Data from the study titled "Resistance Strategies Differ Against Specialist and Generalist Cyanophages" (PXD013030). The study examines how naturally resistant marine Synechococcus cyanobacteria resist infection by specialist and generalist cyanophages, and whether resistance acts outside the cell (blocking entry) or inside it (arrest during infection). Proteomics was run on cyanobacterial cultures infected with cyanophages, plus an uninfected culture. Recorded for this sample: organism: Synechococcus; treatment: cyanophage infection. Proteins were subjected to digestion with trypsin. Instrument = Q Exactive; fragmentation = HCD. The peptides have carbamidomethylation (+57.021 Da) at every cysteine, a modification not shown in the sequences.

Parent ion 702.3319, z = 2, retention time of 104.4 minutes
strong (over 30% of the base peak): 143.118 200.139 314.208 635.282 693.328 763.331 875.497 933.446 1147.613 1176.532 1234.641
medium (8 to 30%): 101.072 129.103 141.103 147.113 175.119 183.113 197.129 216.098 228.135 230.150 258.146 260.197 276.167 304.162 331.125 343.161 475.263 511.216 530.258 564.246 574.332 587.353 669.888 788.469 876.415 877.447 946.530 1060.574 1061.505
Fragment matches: y1 (175.119); y2 (304.162); y4 (564.246); y5 (635.282); y8 (933.446); y9 (1061.505); y10 (1176.532); b2 (228.135); b3 (343.161); b5-NH3 (511.216); a1 (101.072); a2 (200.139); parent-H2O²⁺ (693.328)
Candidate: QVDQGLQAMEER
Posterior probability: 0.99
Mods: none
Calculated mass: 1402.6511 Da
Bond coverage: 7 of 11